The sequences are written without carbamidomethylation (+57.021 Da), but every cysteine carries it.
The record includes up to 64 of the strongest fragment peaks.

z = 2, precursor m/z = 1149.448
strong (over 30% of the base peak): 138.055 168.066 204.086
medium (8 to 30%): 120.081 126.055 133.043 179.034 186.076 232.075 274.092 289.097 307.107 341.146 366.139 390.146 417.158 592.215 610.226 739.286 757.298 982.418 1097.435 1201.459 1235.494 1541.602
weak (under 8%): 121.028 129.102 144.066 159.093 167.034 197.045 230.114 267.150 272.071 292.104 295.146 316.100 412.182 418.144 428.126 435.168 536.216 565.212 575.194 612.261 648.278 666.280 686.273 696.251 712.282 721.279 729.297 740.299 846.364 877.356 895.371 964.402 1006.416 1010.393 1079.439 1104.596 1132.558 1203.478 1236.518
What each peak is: 1201.459: y(11); 307.107: y(3); 1541.602: y(15); 341.146: int PGAD; 757.298: b(7); 120.081: Imm-F; 390.146: int CTQ; 133.043: Imm-C(cam); 739.286: b(7)-18; 982.418: b(10); 289.097: y(3)-18; 1097.435: b(11); 417.158: y(4)-18; 267.150: a(2); 536.216: y(5); 1079.439: b(11)-18; 295.146: b(2); 686.273: b(6); 435.168: y(4); 418.144: y(4)-17; 964.402: b(10)-18; 696.251: y(6)
Ranking: {"FFSSGCAPGADPSSSFCTQCAG": "strong, 90%"}
Calculated monoisotopic mass: 2296.8824 Da
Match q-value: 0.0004
Precursor neutral mass: 2296.881 Da
Cleavage: one end was not made by the enzyme

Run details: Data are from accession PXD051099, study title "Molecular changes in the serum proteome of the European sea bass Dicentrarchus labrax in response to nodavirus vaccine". Species of origin: Dicentrarchus labrax. The sample: material: blood serum. Enzymatic digestion was performed using trypsin. The instrument was Orbitrap Exploris 480.